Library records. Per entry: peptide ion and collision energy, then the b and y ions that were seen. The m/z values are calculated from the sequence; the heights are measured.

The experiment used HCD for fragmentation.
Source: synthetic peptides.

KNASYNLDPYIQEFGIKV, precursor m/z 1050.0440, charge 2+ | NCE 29
243.145 | 71 (b2)
246.181 | 392 (y2)
401.214 | 143 (b4)
416.287 | 143 (y4)
563.355 | 178 (y5)
564.278 | 143 (b5)
678.321 | 107 (b6)
692.398 | 107 (y6)
768.870 | 178 (b13^2)
791.405 | 143 (b7)
842.404 | 71 (b14^2)
870.915 | 107 (b15^2)
906.432 | 892 (b8)
991.505 | 71 (b17^2)
1166.548 | 107 (b10)
1193.656 | 999 (y10)
1279.632 | 178 (b11)
1308.683 | 214 (y11)
1421.767 | 71 (y12)

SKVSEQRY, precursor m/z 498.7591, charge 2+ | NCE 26
182.081 | 355 (y1)
216.134 | 488 (b2)
315.203 | 244 (b3)
402.235 | 22 (b4)
408.222 | 133 (b7^2)
455.243 | 111 (y7^2)
466.241 | 133 (y3)
531.277 | 44 (b5)
595.283 | 89 (y4)
682.315 | 755 (y5)
781.384 | 999 (y6)

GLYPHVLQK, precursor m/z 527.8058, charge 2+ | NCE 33
147.113 | 150 (y1)
171.113 | 140 (b2)
244.166 | 10 (y4^2)
275.171 | 60 (y2)
312.695 | 280 (y5^2)
334.182 | 240 (b6^2)
361.221 | 549 (y6^2)
388.255 | 200 (y3)
442.753 | 180 (y7^2)
487.324 | 230 (y4)
568.288 | 30 (b5)
624.383 | 280 (y5)
667.356 | 50 (b6)
721.436 | 999 (y6)
780.440 | 50 (b7)
884.499 | 140 (y7)
908.499 | 20 (b8)

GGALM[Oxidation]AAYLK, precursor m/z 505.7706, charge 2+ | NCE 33
115.050 | 70 (b2)
147.113 | 330 (y1)
186.087 | 470 (b3)
260.197 | 250 (y2)
299.171 | 100 (b4)
356.689 | 60 (y6^2)
413.231 | 360 (y7^2)
423.260 | 220 (y3)
446.207 | 40 (b5)
448.749 | 50 (y8^2)
477.260 | 10 (y9^2)
494.297 | 190 (y4)
517.244 | 20 (b6)
565.334 | 679 (y5)
588.281 | 30 (b7)
712.370 | 999 (y6)
751.344 | 30 (b8)
825.454 | 270 (y7)
896.491 | 50 (y8)

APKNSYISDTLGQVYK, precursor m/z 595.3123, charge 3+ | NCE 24
147.113 | 100 (y1)
169.097 | 20 (b2)
310.176 | 150 (y2)
331.169 | 150 (b6^2)
354.208 | 60 (y6^2)
387.711 | 110 (b7^2)
404.732 | 60 (y7^2)
409.245 | 30 (y3)
431.227 | 70 (b8^2)
488.740 | 180 (b9^2)
498.267 | 20 (b5)
505.761 | 90 (y9^2)
537.303 | 60 (y4)
539.264 | 230 (b10^2)
562.303 | 20 (y10^2)
594.325 | 999 (y5)
661.330 | 669 (b6)
688.346 | 30 (b13^2)
707.409 | 440 (y6)
774.414 | 340 (b7)
808.456 | 370 (y7)
856.946 | 20 (y15^2)
861.446 | 70 (b8)
923.483 | 350 (y8)
976.473 | 80 (b9)
1010.515 | 909 (y9)
1077.521 | 110 (b10)
1123.599 | 30 (y10)

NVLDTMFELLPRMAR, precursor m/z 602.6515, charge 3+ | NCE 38
175.119 | 539 (y1)
214.119 | 500 (b2)
246.156 | 50 (y2)
315.679 | 110 (y5^2)
327.203 | 80 (b3)
372.221 | 70 (y6^2)
377.197 | 100 (y3)
428.763 | 320 (y7^2)
493.284 | 90 (y8^2)
566.818 | 320 (y9^2)
630.350 | 210 (y5)
632.339 | 270 (y10^2)
682.862 | 999 (y11^2)
740.376 | 599 (y12^2)
743.435 | 80 (y6)
796.918 | 739 (y13^2)
856.519 | 70 (y7)
985.561 | 80 (y8)
1132.630 | 90 (y9)